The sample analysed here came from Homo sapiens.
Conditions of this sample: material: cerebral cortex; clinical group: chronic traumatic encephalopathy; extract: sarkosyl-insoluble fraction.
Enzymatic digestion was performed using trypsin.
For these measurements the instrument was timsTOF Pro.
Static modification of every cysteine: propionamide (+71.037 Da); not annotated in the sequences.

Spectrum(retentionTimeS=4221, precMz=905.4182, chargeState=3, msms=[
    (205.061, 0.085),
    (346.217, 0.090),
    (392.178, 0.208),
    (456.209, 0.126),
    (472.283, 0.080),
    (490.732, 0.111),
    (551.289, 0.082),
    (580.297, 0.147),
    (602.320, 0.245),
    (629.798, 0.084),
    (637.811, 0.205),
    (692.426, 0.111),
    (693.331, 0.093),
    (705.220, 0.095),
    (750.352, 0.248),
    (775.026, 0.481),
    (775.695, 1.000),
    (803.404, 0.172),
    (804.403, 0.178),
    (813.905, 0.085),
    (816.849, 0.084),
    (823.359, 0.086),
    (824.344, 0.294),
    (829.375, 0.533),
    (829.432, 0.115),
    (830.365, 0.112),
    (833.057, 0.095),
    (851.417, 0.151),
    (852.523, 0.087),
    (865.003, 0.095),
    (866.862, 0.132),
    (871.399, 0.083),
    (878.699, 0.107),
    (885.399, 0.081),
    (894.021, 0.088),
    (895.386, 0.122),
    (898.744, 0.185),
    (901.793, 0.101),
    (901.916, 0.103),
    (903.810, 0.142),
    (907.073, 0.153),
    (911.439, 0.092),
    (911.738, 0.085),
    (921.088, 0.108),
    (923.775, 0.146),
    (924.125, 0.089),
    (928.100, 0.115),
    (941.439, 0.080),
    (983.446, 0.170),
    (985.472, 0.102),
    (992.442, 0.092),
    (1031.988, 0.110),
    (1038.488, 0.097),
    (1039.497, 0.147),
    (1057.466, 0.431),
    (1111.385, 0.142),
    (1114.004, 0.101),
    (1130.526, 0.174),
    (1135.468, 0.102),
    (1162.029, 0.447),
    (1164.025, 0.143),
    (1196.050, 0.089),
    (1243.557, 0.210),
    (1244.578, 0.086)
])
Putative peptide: VEYPIM[Oxidation]YSTDPEN[Deamidated]GHIFNCIQR (prob. 0.75)
Neutral mass: 2713.233 Da
Annotation:
- y6+, 851.417
- y8++, 551.289
- y12++, 750.352
- y15++, 901.916
- y16++, 983.446
- y19++, 1162.029
- y19+++, 775.026
- y20++, 1243.557
- y20+++, 829.375
- b3+, 392.178
- b5+, 602.320
- y11-NH3++, 693.331
- b15-H2O++, 866.862